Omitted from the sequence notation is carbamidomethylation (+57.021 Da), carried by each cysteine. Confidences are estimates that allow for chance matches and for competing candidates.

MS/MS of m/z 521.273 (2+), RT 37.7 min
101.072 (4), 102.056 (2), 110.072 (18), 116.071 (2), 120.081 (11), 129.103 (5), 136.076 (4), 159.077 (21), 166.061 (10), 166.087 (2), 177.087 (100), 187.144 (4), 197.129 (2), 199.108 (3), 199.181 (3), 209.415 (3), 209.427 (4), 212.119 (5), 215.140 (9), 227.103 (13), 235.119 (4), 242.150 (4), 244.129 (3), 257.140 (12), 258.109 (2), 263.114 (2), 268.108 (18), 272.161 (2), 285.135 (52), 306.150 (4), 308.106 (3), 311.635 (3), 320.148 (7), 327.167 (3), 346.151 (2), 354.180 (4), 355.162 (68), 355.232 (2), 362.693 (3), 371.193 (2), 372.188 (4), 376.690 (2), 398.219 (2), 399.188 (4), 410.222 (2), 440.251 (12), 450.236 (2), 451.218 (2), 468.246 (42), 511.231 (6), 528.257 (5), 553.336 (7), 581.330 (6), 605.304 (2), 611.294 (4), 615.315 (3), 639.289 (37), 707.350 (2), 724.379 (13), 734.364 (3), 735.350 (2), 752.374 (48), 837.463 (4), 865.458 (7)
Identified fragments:
y2	177.09
b2	285.14
b4	511.23
b5	639.29
b5^2	320.15
b6	752.37
b6^2	376.69
b7	865.46
y2-H2O	159.08
y3-H2O	272.16
b5-NH3^2	311.64
b6-H2O	734.36
b6-NH3	735.35
a2	257.14
a5	611.29
a6	724.38
a7	837.46
IT-CO internal	187.14
IT-H2O internal	197.13
PE-CO internal	199.11
IT internal	215.14
PE internal	227.10
HP internal	235.12
QL internal	242.15
EQ internal	258.11
PEQ internal	355.16
QLI internal	355.23
EQL internal	371.19
PEQL internal	468.25
PEQLI internal	581.33
imm. Q	101.07
imm. E	102.06
imm. H	110.07
imm. F	120.08
Interpretation: FHPEQLITG
Conf.: almost certain, 99%
Monoisotopic mass: 1040.5291 Da
Share of listed intensity explained: 80%
Cleavages seen: 5 of 8
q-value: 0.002
Neutral mass: 1040.531 Da
Specificity: one end was not made by the enzyme
Order not fixed by the main ion series: F1-H2, P3-E4, T8-G9

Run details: Taxon: Macrostomum lignano. Sample details: strain: DV1; material: tail tissue; extract: deglycosylated. Proteins were cut into peptides with Lys-N. The mass spectrometer used was Q Exactive, with HCD as the fragmentation method.